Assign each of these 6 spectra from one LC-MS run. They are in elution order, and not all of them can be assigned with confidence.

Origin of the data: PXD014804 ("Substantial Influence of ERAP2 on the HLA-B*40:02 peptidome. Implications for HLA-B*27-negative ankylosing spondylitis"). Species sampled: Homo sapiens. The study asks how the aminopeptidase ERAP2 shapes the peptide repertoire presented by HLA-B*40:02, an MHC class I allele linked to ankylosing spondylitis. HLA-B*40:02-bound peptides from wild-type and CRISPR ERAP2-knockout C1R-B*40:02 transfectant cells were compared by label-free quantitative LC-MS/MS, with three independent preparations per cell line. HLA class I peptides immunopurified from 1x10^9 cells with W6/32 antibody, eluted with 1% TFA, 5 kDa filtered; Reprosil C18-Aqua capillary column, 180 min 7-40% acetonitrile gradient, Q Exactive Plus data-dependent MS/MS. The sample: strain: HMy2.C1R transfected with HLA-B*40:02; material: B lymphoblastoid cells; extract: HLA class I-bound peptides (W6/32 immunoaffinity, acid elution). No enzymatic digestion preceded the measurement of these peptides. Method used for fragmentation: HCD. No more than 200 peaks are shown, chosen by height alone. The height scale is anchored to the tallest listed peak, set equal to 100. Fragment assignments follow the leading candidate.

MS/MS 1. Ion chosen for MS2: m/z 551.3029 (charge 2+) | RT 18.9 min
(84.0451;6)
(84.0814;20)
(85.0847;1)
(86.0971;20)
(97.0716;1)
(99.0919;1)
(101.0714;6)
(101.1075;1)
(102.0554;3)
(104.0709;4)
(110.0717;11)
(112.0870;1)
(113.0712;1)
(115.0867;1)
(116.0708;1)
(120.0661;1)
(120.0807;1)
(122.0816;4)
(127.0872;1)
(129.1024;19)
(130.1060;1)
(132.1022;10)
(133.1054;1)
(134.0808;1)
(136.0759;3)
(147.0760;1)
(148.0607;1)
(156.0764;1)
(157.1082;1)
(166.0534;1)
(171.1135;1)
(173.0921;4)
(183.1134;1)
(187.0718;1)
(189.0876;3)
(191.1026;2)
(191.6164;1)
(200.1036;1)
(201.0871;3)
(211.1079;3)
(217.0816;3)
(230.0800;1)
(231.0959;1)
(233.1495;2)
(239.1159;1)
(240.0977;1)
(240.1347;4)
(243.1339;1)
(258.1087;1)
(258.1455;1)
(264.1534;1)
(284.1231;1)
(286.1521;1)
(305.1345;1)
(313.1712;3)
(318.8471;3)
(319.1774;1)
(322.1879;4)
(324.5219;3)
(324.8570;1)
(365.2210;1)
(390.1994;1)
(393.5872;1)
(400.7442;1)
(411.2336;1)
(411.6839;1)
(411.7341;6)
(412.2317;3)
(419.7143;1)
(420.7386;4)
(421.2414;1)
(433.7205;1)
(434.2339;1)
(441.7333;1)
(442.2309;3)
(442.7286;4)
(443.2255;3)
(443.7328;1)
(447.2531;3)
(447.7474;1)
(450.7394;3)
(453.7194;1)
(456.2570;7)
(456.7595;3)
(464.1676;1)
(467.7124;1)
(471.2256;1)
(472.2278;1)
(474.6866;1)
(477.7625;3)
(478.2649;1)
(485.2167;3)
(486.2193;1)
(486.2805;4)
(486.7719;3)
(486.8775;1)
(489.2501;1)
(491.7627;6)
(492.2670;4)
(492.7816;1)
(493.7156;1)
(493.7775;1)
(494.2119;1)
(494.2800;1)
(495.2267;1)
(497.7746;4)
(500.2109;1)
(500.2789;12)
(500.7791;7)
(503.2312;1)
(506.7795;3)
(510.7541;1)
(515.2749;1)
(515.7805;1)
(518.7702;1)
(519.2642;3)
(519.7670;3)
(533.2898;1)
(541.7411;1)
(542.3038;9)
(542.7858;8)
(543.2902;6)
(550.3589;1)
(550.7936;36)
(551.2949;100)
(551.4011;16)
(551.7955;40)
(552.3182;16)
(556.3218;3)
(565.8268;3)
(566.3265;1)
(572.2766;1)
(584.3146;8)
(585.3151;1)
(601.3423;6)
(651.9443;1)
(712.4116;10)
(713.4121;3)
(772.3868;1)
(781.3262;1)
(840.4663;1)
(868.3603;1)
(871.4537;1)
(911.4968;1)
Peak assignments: {"191.1026": "y2 +TA", "390.1994": "y4 +QA", "286.1521": "b2 +RE", "471.2256": "b4 +AN", "584.3146": "b5 +I", "712.4116": "b6 +K", "840.4663": "b7 +Q", "420.7386": "b7²⁺", "911.4968": "b8 +A", "456.2570": "b8²⁺", "506.7795": "b9²⁺ +T", "173.0921": "y2-H2O", "500.2789": "y5-H2O", "411.7341": "b7-H2O²⁺", "447.2531": "b8-H2O²⁺", "447.7474": "b8-NH3²⁺", "497.7746": "b9-H2O²⁺", "556.3218": "a5", "542.3038": "precursor-H2O²⁺", "542.7858": "precursor-NH3²⁺", "84.0451": "imm(E-H2O)", "84.0814": "imm(K-NH3)", "86.0971": "imm(L/I)", "101.0714": "imm(Q)", "101.1075": "imm(K)", "102.0554": "imm(E)", "112.0870": "imm(R-NH3)", "85.0847": "imm(K-NH3) iso1", "412.2317": "b7-H2O²⁺ iso1", "421.2414": "b7²⁺ iso1", "456.7595": "b8²⁺ iso1", "543.2902": "precursor-NH3²⁺ iso1", "585.3151": "b5 iso1", "713.4121": "b6 iso1"}
First choice: REANIKQATA [90%]
PTMs: none
Elemental formula: C45H80N16O16
Intensity explained: 28%

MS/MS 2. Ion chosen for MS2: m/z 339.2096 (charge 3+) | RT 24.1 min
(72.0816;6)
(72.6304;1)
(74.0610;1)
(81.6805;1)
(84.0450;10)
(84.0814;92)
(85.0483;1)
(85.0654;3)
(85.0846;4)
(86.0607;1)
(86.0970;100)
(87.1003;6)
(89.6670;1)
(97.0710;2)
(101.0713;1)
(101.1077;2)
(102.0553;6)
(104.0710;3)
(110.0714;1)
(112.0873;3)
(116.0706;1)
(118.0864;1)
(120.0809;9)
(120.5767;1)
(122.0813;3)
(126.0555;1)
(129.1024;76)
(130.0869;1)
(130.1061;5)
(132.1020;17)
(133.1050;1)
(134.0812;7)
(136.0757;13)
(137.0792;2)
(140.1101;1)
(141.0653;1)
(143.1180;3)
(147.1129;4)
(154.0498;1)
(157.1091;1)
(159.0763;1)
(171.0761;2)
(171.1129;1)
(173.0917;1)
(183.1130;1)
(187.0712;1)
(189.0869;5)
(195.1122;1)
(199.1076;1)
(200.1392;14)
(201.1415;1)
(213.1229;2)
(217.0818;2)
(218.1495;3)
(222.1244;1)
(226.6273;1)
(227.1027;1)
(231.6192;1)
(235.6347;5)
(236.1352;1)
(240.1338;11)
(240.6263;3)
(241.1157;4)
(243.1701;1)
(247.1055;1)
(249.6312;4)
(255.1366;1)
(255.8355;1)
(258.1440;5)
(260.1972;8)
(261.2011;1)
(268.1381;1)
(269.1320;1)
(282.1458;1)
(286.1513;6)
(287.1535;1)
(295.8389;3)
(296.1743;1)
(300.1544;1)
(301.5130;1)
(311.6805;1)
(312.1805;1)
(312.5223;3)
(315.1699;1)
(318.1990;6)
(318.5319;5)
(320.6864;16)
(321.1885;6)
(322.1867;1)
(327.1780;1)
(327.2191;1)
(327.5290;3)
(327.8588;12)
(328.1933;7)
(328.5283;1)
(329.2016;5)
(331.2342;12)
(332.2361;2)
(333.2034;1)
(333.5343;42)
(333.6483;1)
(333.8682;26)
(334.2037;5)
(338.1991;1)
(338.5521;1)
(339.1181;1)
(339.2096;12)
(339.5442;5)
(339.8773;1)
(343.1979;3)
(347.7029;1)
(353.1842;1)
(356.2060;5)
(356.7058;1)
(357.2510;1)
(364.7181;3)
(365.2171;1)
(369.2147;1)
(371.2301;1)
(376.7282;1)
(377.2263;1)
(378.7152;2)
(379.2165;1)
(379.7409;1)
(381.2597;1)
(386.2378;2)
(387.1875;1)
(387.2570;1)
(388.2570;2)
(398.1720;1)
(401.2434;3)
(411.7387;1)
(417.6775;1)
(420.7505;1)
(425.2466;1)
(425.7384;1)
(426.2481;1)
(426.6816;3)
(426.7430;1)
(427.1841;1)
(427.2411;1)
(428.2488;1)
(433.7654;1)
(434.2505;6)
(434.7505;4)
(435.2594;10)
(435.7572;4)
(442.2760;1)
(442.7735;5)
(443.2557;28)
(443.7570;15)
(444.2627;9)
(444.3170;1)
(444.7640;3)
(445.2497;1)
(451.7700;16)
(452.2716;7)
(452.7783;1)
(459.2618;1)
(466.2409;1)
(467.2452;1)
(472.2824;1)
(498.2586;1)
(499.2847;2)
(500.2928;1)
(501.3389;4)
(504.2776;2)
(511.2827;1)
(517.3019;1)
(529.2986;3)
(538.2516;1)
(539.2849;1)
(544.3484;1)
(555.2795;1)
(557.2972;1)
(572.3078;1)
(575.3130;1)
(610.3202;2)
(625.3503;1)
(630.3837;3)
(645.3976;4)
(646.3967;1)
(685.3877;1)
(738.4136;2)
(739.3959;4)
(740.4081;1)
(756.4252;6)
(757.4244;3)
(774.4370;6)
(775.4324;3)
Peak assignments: none made
First choice: no confident match

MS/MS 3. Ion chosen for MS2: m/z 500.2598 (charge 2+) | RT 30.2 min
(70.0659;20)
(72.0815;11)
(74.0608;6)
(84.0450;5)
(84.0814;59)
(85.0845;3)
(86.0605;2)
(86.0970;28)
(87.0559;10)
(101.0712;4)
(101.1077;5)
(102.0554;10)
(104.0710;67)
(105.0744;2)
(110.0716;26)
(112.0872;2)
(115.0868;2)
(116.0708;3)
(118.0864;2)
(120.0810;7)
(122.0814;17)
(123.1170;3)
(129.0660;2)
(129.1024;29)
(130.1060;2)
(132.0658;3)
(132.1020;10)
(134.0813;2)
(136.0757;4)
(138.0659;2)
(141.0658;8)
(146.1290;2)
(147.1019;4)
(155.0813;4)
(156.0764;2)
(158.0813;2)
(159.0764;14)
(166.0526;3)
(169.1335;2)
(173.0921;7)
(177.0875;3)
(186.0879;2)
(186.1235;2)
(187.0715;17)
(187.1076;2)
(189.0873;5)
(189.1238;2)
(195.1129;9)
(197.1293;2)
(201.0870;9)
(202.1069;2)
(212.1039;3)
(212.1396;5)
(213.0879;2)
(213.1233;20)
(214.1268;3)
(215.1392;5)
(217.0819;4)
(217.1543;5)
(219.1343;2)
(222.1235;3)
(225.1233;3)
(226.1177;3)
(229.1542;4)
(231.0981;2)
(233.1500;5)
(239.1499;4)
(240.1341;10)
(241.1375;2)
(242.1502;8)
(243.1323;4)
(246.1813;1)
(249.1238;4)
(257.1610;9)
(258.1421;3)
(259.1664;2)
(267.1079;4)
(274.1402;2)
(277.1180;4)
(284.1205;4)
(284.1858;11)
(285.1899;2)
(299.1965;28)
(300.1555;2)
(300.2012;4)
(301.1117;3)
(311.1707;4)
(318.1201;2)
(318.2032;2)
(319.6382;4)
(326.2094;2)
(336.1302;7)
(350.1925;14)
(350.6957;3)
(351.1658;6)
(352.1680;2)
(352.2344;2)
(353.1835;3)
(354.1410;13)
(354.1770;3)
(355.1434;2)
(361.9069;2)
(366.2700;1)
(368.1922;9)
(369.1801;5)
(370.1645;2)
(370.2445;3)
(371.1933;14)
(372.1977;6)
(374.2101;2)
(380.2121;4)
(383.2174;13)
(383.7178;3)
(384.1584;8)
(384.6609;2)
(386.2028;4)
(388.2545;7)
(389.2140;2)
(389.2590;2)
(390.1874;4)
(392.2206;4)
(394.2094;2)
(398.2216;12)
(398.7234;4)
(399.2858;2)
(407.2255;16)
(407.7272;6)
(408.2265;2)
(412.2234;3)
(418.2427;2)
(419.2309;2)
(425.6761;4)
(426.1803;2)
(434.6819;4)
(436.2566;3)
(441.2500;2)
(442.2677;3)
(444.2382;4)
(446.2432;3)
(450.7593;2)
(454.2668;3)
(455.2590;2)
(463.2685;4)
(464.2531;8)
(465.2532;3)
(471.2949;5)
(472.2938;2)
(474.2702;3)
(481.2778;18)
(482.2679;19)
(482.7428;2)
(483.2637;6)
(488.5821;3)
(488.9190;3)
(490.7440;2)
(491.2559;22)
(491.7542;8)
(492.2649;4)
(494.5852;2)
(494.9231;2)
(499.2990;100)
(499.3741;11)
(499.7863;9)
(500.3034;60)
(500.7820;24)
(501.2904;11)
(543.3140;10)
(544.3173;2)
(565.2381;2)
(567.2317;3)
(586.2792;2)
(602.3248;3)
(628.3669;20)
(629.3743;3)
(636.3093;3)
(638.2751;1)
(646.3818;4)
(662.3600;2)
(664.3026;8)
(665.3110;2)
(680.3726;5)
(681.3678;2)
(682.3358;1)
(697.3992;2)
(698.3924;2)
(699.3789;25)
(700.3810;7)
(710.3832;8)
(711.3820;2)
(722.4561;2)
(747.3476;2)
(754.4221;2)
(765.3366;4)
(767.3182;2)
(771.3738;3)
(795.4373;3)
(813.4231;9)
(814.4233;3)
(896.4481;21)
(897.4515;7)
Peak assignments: none made
First choice: unidentified

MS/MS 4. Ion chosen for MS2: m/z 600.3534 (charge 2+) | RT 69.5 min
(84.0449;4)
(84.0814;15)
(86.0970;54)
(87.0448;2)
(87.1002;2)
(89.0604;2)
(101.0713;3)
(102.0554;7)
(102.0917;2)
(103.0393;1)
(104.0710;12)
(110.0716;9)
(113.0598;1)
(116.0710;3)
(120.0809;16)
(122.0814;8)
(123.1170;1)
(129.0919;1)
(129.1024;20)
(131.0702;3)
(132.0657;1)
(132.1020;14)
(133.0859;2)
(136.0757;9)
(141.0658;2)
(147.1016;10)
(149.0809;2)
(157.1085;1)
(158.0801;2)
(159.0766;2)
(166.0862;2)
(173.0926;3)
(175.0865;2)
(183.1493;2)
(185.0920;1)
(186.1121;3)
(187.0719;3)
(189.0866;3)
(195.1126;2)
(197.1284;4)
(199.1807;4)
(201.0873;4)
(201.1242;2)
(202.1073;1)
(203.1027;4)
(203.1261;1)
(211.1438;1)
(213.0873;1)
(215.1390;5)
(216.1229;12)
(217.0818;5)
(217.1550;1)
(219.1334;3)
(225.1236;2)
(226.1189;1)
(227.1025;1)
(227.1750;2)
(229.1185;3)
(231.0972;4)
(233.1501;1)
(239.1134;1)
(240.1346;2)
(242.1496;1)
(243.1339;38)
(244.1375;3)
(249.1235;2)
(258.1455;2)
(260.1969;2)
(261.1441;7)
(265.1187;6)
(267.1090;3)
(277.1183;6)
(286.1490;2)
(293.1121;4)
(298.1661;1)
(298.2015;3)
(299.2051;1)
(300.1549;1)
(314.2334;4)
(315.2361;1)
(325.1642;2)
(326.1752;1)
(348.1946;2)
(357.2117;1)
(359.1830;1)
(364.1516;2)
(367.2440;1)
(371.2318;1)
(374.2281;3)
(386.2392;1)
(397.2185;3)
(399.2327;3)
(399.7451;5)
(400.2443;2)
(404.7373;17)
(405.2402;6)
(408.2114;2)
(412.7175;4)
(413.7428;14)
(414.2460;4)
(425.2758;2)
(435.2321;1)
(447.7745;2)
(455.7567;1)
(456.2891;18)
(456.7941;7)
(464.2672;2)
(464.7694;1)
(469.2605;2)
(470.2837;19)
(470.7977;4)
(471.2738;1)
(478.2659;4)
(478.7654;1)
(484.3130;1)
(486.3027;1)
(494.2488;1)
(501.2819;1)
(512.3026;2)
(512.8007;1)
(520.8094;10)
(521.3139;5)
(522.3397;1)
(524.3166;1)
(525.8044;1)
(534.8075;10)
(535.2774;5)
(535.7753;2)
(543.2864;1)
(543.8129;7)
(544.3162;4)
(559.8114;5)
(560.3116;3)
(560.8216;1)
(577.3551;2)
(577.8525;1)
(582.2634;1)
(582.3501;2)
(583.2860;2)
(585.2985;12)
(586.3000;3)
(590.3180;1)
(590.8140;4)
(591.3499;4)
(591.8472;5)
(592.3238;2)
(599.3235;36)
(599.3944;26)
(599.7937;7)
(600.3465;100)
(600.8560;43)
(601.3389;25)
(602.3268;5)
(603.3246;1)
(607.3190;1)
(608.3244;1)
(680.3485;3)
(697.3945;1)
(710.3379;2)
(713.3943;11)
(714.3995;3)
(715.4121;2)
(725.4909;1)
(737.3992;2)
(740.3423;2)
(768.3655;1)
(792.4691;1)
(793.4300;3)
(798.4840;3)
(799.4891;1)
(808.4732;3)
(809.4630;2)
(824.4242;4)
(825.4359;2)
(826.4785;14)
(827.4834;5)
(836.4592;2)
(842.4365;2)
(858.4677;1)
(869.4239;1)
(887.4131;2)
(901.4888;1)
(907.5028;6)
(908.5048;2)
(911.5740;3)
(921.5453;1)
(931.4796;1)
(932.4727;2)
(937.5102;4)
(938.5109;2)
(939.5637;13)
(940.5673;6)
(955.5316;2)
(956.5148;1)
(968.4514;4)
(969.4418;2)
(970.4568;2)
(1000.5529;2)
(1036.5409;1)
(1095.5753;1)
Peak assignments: {"132.1020": "y1 +L", "261.1441": "y2 +E", "374.2281": "y3 +I", "286.1490": "b2 +RE", "399.2327": "b3 +I", "585.2985": "b5 +AD", "713.3943": "b6 +K", "826.4785": "b7 +L", "413.7428": "b7²⁺", "939.5637": "b8 +I", "470.2837": "b8²⁺", "534.8075": "b9²⁺ +E", "243.1339": "y2-H2O", "357.2117": "y6-NH3²⁺", "348.1946": "b6-H2O²⁺", "808.4732": "b7-H2O", "404.7373": "b7-H2O²⁺", "921.5453": "b8-H2O", "525.8044": "b9-H2O²⁺", "798.4840": "a7", "591.3499": "precursor-H2O²⁺", "300.1549": "internal IAD", "484.3130": "internal KLIE", "84.0449": "imm(E-H2O)", "84.0814": "imm(K-NH3)", "86.0970": "imm(L/I)", "102.0554": "imm(E)", "87.1002": "imm(L/I) iso1", "244.1375": "y2-H2O iso1", "405.2402": "b7-H2O²⁺ iso1", "414.2460": "b7²⁺ iso1", "586.3000": "b5 iso1", "591.8472": "precursor-H2O²⁺ iso1", "714.3995": "b6 iso1", "799.4891": "a7 iso1", "827.4834": "b7 iso1", "940.5673": "b8 iso1"}
First choice: REIADKLIEL [90%]
PTMs: none
Elemental formula: C53H94N14O17
Intensity explained: 31%

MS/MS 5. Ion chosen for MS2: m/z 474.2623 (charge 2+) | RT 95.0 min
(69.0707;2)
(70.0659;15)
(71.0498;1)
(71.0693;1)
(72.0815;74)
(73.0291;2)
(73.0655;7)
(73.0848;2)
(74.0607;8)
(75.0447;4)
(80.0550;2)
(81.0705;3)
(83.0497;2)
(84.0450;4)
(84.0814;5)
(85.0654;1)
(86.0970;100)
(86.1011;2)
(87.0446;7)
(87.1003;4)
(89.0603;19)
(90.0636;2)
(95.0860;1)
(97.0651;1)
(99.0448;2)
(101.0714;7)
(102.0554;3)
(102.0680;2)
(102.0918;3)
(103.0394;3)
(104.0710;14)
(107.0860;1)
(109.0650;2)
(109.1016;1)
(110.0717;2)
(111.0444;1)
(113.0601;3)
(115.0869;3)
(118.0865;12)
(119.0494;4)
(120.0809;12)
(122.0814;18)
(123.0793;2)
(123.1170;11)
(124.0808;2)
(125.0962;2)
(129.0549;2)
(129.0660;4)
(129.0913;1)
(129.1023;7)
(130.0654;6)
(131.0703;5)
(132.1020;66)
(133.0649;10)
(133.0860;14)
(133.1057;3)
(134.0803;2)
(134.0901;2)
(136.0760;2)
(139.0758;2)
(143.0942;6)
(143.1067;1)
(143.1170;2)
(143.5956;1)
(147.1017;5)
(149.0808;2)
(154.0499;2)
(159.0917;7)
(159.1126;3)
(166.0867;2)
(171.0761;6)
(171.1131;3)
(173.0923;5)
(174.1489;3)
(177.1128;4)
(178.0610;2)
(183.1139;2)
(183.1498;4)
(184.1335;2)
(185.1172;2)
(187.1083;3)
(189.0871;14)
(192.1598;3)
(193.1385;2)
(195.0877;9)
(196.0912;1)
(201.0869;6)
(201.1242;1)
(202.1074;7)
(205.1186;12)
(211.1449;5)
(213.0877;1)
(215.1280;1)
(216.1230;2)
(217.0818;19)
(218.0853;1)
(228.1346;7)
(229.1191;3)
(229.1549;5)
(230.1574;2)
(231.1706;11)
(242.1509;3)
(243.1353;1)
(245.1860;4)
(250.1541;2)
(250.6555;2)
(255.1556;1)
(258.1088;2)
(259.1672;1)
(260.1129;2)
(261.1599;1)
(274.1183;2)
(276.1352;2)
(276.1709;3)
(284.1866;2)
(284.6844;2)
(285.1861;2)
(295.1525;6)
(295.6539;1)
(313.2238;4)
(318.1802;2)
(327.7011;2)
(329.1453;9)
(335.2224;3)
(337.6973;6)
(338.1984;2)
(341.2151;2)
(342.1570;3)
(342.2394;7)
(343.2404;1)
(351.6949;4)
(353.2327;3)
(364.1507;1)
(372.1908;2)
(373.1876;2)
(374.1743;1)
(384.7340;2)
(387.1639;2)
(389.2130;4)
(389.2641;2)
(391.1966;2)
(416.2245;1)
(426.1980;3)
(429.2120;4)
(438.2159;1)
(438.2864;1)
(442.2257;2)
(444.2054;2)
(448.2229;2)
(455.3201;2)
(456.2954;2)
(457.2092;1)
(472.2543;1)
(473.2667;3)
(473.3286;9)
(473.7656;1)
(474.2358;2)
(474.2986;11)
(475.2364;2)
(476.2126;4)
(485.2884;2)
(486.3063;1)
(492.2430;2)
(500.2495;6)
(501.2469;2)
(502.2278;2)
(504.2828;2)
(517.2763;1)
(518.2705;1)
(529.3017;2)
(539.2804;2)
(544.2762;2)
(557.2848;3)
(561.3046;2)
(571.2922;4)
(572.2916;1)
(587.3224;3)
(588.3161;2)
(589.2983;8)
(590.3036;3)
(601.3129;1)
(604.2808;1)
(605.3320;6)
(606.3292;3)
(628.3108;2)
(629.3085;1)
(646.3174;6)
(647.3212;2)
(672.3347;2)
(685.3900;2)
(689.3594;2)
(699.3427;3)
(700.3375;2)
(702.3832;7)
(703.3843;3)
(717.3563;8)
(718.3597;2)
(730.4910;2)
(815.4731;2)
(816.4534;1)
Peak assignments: {"132.1020": "y1 +L", "231.1706": "y2 +V", "201.0869": "b2 +AE", "329.1453": "b3 +Q", "476.2126": "b4 +F", "589.2983": "b5 +L", "646.3174": "b6 +G", "717.3563": "b7 +A", "571.2922": "b5-H2O", "628.3108": "b6-H2O", "699.3427": "b7-H2O", "173.0923": "a2", "561.3046": "a5", "689.3594": "a7", "129.0660": "internal GA", "143.1170": "internal LG-CO", "171.1131": "internal LG", "228.1346": "internal GAV", "242.1509": "internal LGA", "258.1088": "internal EQ", "261.1599": "internal FL", "276.1352": "internal QF", "318.1802": "internal FLG", "72.0815": "imm(V)", "84.0450": "imm(E-H2O)", "86.0970": "imm(L/I)", "101.0714": "imm(Q)", "102.0554": "imm(E)", "120.0809": "imm(F)", "73.0848": "imm(V) iso1", "87.1003": "imm(L/I) iso1", "133.1057": "y1 iso1", "572.2916": "b5-H2O iso1", "590.3036": "b5 iso1", "629.3085": "b6-H2O iso1", "647.3212": "b6 iso1", "718.3597": "b7 iso1"}
First choice: AEQFLGAVL [95%]
PTMs: none
Elemental formula: C44H70N10O13
Intensity explained: 40%

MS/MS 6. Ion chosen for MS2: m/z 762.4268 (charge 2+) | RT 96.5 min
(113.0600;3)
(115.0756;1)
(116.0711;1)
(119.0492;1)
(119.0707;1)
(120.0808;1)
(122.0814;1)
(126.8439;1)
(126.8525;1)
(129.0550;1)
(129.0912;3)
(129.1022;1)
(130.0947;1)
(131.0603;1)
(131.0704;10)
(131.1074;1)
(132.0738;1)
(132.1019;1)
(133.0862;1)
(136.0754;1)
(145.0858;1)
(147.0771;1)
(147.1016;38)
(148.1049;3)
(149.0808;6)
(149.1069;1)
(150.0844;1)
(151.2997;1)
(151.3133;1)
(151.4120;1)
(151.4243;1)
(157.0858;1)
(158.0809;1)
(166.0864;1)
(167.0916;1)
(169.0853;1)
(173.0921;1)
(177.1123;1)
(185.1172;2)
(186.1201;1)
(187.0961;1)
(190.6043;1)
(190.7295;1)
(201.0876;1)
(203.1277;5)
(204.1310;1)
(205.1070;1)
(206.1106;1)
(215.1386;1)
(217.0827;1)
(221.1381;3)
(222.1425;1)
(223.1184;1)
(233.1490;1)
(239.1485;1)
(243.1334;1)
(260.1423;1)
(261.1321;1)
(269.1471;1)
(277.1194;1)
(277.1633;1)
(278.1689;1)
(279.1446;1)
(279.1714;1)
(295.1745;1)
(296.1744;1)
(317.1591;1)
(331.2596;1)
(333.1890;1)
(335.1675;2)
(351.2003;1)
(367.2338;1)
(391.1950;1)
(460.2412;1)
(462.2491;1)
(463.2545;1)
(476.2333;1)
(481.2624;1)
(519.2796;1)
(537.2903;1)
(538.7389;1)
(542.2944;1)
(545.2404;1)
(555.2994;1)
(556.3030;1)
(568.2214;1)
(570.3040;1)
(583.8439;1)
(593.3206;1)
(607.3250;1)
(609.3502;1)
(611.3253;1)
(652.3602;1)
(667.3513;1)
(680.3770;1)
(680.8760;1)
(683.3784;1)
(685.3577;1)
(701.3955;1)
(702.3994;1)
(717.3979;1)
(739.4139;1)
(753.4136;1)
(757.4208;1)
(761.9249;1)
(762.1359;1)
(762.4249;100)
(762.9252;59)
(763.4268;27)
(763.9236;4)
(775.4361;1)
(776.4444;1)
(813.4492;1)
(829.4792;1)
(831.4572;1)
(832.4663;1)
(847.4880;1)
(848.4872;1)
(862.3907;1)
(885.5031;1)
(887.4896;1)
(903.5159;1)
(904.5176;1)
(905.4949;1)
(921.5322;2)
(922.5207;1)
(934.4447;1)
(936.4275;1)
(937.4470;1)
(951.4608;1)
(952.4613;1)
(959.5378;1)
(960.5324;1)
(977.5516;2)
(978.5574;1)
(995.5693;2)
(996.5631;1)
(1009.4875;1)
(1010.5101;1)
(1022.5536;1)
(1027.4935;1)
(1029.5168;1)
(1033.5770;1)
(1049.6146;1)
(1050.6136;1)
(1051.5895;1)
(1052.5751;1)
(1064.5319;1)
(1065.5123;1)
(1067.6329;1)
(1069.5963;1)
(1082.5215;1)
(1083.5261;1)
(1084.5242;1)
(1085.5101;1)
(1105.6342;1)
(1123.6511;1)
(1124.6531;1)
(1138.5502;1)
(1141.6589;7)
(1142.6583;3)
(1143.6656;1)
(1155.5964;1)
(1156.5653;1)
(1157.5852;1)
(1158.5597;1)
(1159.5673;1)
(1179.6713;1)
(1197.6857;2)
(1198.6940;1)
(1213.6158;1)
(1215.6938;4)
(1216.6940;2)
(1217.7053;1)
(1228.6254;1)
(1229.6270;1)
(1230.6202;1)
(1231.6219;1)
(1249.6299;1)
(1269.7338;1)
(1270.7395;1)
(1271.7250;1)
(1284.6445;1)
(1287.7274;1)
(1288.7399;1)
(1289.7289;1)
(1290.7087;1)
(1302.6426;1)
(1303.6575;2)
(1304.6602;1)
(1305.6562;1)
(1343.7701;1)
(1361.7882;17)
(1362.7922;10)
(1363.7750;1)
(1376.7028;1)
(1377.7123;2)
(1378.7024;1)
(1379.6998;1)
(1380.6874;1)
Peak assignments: none made
First choice: no confident match